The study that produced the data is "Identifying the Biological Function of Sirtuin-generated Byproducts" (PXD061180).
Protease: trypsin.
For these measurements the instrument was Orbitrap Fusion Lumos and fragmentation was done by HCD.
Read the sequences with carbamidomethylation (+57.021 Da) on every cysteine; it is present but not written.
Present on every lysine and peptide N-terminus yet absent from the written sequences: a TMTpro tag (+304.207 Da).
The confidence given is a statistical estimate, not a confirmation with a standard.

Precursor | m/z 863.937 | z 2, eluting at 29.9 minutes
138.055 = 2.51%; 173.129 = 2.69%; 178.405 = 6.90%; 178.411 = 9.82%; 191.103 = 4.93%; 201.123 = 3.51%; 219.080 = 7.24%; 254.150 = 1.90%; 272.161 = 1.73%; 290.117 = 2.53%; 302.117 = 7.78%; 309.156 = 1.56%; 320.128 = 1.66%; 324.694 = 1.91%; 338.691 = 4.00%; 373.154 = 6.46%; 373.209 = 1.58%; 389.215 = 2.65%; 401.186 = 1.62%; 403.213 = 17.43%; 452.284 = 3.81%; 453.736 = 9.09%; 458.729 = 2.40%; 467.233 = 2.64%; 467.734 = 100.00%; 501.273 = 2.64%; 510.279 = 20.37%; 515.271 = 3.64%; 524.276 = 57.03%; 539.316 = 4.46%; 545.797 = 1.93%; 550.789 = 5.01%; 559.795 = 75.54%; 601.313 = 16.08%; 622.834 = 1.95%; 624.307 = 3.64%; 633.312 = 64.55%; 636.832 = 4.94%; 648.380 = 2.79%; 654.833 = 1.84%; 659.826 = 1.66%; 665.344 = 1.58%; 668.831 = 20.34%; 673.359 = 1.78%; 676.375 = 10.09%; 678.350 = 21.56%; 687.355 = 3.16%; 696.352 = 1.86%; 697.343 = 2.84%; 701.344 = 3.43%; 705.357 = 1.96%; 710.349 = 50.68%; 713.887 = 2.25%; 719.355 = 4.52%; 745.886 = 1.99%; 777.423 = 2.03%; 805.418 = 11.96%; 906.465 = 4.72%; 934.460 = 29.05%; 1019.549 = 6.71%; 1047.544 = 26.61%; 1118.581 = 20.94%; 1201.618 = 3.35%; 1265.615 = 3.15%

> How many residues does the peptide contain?
13 residues long.

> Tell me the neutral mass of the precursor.
Take the m/z, subtract 1.00728, multiply what remains by 2, and you get 1725.859 Da.

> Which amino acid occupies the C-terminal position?
A (alanine).

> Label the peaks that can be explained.
TV-CO internal (173.129); y(2) (191.103); TV internal (201.123); AM[Oxidation] internal (219.080); y(3)-H2O (272.161); AM[Oxidation]A internal (290.117); M[Oxidation]AT-H2O internal (302.117); M[Oxidation]AT internal (320.128); y(4)-H2O (373.209); b(1) (452.284); b(6)-H2O^2 (515.271); b(6)^2 (524.276); b(2) (539.316); b(7)-H2O^2 (550.789); b(7)^2 (559.795); b(8)-H2O^2 (624.307); b(8)^2 (633.312); a(3) (648.380); b(9)-H2O^2 (659.826); b(9)^2 (668.831); b(3) (676.375); b(10)-H2O^2 (710.349); b(10)^2 (719.355); a(4) (777.423); b(4) (805.418); a(5) (906.465); b(5) (934.460); a(6) (1019.549); b(6) (1047.544); b(7) (1118.581); b(8)-CH4SO (1201.618); b(8) (1265.615)

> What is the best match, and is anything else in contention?
FSHEEIAM[Oxidation]ATVTA, 99%

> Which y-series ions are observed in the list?
y2.

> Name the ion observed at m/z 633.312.
The ion at m/z 633.312 is b(8)^2, corresponding to the first 8 residues (FSHEEIAM), charge 2+.